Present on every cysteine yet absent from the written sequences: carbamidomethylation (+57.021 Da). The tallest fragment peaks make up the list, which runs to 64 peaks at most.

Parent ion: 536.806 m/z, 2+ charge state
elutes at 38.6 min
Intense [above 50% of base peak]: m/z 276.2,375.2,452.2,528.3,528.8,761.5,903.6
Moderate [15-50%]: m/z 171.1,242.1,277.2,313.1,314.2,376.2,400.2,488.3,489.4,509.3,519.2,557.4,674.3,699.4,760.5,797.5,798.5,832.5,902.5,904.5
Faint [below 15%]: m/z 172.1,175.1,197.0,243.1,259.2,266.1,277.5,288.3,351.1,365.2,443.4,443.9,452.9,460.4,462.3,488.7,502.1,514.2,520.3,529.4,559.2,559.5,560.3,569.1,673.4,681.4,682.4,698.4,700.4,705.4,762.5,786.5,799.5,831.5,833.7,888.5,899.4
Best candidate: AVAASNALVTR
Match probability: 99%
Formula: C45H81N15O15
Calculated monoisotopic mass: 1071.6037 Da
Cleavages seen: 9 of 10
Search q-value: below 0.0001
Source protein: Uncharacterized protein (AB1Y20_019856, A0AB34JWD9)
Taxon: Prymnesium parvum
Fragment matches: [(171.1, "b2"), (175.1, "y1"), (242.1, "b3"), (276.2, "y2"), (313.1, "b4"), (375.2, "y3"), (400.2, "b5"), (452.2, "y9^2"), (488.3, "y4"), (514.2, "b6"), (528.8, "precursor-17^2"), (559.5, "y5"), (673.4, "y6"), (681.4, "b8-17"), (698.4, "b8"), (760.5, "y7"), (797.5, "b9"), (831.5, "y8"), (902.5, "y9")]

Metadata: Sample: Prymnesium parvum. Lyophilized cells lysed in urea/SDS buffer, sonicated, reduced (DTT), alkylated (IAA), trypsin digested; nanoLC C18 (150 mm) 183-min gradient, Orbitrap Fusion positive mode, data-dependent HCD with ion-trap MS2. Sample conditions: strain: 12B1; material: lyophilized cell pellet; extract: tryptic peptides (urea/SDS lysate). Digest: trypsin. Setup: Orbitrap Fusion, CID. Fragments were measured at unit resolution, so match them within 0.5 m/z.